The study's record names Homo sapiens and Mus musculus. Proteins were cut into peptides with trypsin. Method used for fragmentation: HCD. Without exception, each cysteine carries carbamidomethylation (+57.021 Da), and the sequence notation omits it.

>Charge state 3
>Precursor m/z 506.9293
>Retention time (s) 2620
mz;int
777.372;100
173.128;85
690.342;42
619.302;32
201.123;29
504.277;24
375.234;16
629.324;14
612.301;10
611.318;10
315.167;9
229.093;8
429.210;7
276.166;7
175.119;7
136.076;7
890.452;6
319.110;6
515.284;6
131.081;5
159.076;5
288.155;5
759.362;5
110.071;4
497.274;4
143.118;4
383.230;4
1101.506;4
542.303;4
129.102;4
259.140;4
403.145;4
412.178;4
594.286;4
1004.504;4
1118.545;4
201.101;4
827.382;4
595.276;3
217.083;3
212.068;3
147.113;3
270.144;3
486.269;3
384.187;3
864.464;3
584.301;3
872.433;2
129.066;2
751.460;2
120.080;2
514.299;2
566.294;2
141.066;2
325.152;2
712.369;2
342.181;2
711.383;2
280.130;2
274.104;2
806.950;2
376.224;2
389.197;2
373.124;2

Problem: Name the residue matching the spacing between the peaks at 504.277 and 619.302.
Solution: Gap of 115.025 observed, consistent with residue mass 115.027 for aspartate (D).

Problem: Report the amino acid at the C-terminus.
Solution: R, arginine.

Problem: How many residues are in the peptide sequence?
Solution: 14 residues long.

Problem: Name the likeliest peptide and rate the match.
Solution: TVSLNNLSADEVTR
Estimated confidence: 0.99

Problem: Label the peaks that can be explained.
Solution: SA-CO internal 131.08, SA-H2O internal 141.07, SA internal 159.08, a2 173.13, y1 175.12, b2 201.12, NN internal 229.09, y2-NH3 259.14, b3-H2O 270.14, SAD internal 274.10, y2 276.17, b3 288.16, SLN internal 315.17, y3 375.23, b4-H2O 383.23, SADE internal 403.15, SLNN internal 429.21, y4-H2O 486.27, b5-H2O 497.27, y4 504.28, b5 515.28, b6-H2O 611.32, b6-NH3 612.30, y5 619.30, b6 629.32, y6 690.34, y7-H2O 759.36, y7 777.37, y8 890.45, y9 1004.50, y10-NH3 1101.51, y10 1118.55

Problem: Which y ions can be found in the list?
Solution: y1, y2, y3, y4, y5, y6, y7, y8, y9 and y10.